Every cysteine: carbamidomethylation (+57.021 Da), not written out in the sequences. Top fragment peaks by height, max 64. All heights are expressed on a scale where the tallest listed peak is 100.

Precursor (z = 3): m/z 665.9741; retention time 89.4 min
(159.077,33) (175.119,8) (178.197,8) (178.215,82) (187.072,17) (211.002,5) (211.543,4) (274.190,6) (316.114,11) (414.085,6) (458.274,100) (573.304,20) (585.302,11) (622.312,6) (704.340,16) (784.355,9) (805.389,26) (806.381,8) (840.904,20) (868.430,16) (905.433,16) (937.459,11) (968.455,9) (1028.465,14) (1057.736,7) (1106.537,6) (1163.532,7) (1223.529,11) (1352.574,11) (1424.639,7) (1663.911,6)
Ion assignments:
458.27	y4
159.08	a2
805.39	y7
840.90	y13++
573.30	y5
187.07	b2
905.43	y14++
704.34	y6
868.43	b7
1028.47	b8
316.11	b3
585.30	b5
968.46	y8
784.36	y12++
175.12	y1
274.19	y2
Potential peptides:
  DAEIRPWCYTMDPSVR, almost certain, 99%
Modified residues: only the fixed ones
Matched intensity: 64%
Observed mass: 1994.900 Da
Residues the ladder does not order: D1-A2, P6-W7, P13-S14

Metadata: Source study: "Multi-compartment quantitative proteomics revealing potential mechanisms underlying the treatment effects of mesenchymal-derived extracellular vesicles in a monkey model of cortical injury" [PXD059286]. The specimen is from Macaca mulatta. Experimental condition: material: depleted plasma; health: cortical injury of primary motor cortex; time: 14 days after injury (before second infusion). Enzyme: trypsin. How were the spectra acquired? On Orbitrap Fusion Lumos, using HCD.